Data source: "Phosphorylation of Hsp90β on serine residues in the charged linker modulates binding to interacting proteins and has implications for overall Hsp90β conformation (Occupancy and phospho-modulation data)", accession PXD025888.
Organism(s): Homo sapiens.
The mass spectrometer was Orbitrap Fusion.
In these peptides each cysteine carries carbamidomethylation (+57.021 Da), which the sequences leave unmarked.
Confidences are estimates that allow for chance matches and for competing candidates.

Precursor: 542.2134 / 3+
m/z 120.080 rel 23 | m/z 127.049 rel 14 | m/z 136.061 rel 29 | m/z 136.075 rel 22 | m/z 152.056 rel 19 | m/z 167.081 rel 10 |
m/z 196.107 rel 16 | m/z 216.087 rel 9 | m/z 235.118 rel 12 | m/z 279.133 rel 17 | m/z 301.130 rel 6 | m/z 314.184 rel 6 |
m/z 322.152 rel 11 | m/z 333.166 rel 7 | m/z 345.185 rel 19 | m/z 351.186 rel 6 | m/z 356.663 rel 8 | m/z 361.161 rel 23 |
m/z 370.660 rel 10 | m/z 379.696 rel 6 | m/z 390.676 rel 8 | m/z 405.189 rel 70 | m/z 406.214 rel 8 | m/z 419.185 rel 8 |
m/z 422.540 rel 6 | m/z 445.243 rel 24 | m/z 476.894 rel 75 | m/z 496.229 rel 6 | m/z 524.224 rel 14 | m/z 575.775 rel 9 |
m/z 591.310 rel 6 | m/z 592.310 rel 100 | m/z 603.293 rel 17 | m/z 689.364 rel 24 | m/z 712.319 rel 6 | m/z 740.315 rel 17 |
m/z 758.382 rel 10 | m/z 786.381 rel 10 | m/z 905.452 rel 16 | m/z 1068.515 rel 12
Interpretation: GS[Phospho]PHYFS[Phospho]PFR[Label:13C(6)15N(4)]PY - 99%
PTMs: phosphorylation on S2, phosphorylation on S7 and a heavy SILAC label on R10 | Elemental formula: C65[13C]6H93N13[15N]4O23P2 | Share of listed intensity explained: 51% | From protein: Serine/arginine-rich splicing factor 9 (SRSF9, Q13242) | Measured neutral mass: 1623.618 Da
Peak annotations: 120.080 = imm F, 127.049 = b2-H3PO4, 136.075 = imm Y, 235.118 = int(PH), 279.133 = y2, 301.130 = int(HY), 314.184 = int(FR[Label:13C(6)15N(4)]), 345.185 = y5^2+, 361.161 = b4-H3PO4, 379.696 = y6-H3PO4^2+, 445.243 = y3, 524.224 = b5-H3PO4, 592.310 = y4, 603.293 = y9-H3PO4^2+, 689.364 = y5, 758.382 = y6-H3PO4, 905.452 = y7-H3PO4, 1068.515 = y8-H3PO4